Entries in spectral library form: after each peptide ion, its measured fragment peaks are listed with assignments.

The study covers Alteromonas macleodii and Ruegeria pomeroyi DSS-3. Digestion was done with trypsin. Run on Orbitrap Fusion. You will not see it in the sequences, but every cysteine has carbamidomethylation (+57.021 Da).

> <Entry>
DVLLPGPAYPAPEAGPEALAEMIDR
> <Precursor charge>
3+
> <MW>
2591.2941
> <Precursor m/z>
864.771
m/e                 relative abundance  ion
===========================================================
155.081             190                 internal-PG
173.092             123
175.119             343                 y1
186.087             112
187.108             246                 a2
197.128             162
199.107             167                 internal-PE-CO
214.118             130
215.103             669                 b2
215.138             118
227.102             385                 internal-PE
242.150             138
254.150             133
276.163             139
298.140             159                 internal-APE
323.172             238                 internal-PGPA
325.187             153
328.187             696                 b3
343.197             149
373.208             1000
437.128             270
458.239             283
486.233             440                 internal-PGPAY
534.268             127                 y4
654.322             189
663.306             132                 y5
734.345             285                 y6
750.364             232
847.430             164                 y7
918.471             171                 y8
936.481             514
1076.518            145                 y21++
1144.571            246                 y10
1201.589            133                 y11
1272.628            164                 y12
1498.725            269                 y14
1537.744            120
1650.808            136
1666.805            334                 y16
1667.832            274
//
How sure: near certain

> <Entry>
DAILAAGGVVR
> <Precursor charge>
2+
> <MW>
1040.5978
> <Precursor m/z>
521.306
m/e                 relative abundance  ion
===========================================================
157.133             62                  internal-AI-CO
159.076             142                 a2
169.133             69
173.092             39
175.119             182                 y1
185.128             78                  internal-AI
187.071             295                 b2
193.097             83
197.128             57
199.180             78                  internal-IL-CO
201.087             44
227.175             57                  internal-IL
240.134             35
255.133             41
257.160             90                  y2-NH3
258.108             34
258.144             43
272.160             133                 a3
285.156             28                  internal-AGGV
300.155             510                 b3
328.197             31
343.197             31
356.192             43
371.192             86
413.240             71                  b4
430.277             71                  y4
442.230             30
470.273             30                  y5-NH3
487.298             364                 y5
514.229             28
536.306             39
558.335             572                 y6
560.259             37
629.371             1000                y7
673.364             38
690.360             31
730.364             35
742.455             844                 y8
843.452             44
855.538             48                  y9
//
How sure: near certain